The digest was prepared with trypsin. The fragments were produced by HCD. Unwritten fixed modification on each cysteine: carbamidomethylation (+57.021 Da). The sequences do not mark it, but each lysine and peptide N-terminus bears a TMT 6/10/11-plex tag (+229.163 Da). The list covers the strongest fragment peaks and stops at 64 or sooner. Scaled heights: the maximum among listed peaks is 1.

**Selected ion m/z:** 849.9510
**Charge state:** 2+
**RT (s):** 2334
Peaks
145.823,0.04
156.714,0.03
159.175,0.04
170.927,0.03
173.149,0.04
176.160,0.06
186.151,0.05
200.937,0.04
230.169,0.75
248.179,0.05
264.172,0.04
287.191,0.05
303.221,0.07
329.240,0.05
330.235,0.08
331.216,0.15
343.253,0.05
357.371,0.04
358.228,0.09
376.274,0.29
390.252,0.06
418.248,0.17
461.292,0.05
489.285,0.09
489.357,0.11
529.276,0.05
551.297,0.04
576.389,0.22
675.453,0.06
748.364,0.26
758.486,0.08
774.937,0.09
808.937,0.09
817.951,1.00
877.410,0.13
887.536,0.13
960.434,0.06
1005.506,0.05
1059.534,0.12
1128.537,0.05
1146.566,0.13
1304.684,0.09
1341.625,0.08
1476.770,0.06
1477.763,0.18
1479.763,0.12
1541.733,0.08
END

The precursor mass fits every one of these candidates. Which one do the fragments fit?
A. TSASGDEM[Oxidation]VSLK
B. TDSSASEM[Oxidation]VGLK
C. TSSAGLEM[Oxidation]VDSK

It is A, TSASGDEM[Oxidation]VSLK. Matched b and y fragment ions: 9 for A, 3 for B and 3 for C.

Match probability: 0.99
Ion assignments:
376.27	y(1)
489.36	y(2)
576.39	y(3)
675.45	y(4)
331.22	b(1)
418.25	b(2)
489.29	b(3)
748.36	b(6)
877.41	b(7)
887.54	y(6)-CH4SO
1304.68	y(11)-CH4SO
303.22	a(1)
390.25	a(2)
461.29	a(3)
817.95	precursor-CH4SO++
230.17	whole tag